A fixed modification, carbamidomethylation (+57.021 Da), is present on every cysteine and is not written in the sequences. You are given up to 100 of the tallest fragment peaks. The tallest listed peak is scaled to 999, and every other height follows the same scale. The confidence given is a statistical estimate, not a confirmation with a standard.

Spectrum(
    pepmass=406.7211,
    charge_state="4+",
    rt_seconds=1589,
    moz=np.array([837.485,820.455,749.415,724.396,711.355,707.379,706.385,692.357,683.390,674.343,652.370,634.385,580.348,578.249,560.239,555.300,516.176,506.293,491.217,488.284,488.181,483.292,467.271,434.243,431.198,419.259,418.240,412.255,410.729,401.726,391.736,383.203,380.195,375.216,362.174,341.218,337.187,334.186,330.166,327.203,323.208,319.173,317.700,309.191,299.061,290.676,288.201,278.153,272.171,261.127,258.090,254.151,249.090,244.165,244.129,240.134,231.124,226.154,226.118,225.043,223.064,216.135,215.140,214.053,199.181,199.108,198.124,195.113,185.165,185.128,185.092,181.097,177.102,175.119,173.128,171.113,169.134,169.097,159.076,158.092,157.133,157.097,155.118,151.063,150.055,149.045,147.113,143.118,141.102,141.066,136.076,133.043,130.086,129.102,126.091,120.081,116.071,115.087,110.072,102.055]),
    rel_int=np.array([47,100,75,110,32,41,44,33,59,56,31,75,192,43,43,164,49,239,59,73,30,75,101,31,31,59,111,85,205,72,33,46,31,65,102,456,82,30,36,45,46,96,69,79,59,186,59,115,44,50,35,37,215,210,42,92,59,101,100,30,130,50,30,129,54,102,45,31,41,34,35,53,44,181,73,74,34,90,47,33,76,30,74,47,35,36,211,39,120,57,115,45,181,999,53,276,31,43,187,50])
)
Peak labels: y1-H2O (129.102), y5 (506.293), b2 (249.090), y1 (147.113), y8^2 (410.729), y1-NH3 (130.086), b3 (362.174), y9^2 (467.271), y8 (820.455), y7 (749.415), y6 (634.385), y5-H2O (488.284), y8-H2O^2 (401.726), y6^2 (317.700), b4 (491.217), y4 (419.259), E immonium (102.055), b5 (578.249), b5-H2O (560.239), internal LES (330.166), b2-CH4SO (185.092)
Best candidate: TM[+15.9949]LESLIADKSGSKK
Conf.: 99%
Chemical formula: C68H122N18O25S
Monoisotopic mass: 1622.8549 Da
Error: +0.2 ppm
Bond coverage: 11 of 14
Measured neutral mass: 1622.855 Da
Order taken from the database: T1-M2, G12-K14

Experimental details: Material from Homo sapiens was analysed. Experimental condition: material: primary fibroblasts; treatment: untreated control; extract: cytoplasmic fraction; method: LC-MS/MS data-dependent, Q Exactive, label-free. Protein digestion was performed with trypsin. For these spectra the fragmentation method was HCD.